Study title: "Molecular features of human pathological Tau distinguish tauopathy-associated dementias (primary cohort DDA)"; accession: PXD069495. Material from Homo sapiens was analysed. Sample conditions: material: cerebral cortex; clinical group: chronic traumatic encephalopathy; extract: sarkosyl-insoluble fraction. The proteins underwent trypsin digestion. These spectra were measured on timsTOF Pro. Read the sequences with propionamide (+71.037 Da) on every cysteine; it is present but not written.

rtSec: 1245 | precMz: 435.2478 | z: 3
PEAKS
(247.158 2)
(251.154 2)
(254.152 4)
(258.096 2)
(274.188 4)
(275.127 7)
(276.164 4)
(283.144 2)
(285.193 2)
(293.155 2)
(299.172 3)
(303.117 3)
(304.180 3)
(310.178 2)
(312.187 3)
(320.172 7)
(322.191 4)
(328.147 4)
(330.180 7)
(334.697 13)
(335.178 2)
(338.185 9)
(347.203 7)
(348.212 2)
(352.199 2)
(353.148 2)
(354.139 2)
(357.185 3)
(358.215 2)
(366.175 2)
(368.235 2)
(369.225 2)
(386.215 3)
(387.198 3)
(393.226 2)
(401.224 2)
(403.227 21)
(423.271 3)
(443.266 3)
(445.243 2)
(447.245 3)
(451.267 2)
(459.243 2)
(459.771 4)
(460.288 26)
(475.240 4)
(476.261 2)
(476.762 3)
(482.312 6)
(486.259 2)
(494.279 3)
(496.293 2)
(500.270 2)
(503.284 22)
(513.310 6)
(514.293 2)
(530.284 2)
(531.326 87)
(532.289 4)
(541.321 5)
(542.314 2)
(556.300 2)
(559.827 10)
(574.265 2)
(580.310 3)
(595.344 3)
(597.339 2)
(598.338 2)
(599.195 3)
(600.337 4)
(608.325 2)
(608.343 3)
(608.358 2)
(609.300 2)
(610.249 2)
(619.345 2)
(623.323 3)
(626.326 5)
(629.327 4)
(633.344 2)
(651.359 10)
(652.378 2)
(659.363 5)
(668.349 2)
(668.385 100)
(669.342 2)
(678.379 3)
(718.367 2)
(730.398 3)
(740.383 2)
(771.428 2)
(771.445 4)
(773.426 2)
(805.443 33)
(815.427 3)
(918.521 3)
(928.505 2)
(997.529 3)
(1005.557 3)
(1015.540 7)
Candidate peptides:
1. NAISIHHALATR - near certain, 99%
Modifications: none; Formula: C56H94N20O16; Theoretical neutral mass: 1302.7157 Da; Precursor error: +4.5 ppm; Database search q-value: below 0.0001; Source protein: PH and SEC7 domain-containing protein 1 (PSD, A5PKW4); Protein positions: 815-826; Observed mass: 1302.722 Da; Stretches of unproven order: T11-R12
Peaks accounted for: 275.127 internal HH; 276.164 y2; 299.172 b3; 320.172 internal SIH-H2O; 330.180 y3-NH3; 334.697 y6^2; 338.185 internal SIH; 347.203 y3; 393.226 internal HALA; 403.227 y7^2; 443.266 y4-NH3; 451.267 internal ISIH; 459.243 internal IHHA; 459.771 y8^2; 460.288 y4; 475.240 internal SIHH; 494.279 y9-H2O^2; 503.284 y9^2; 513.310 y5-H2O; 514.293 y5-NH3; 531.326 y5; 556.300 b11-H2O^2; 559.827 y10^2; 595.344 y11^2; 651.359 y6-NH3; 668.385 y6; 805.443 y7; 918.521 y8; 1005.557 y9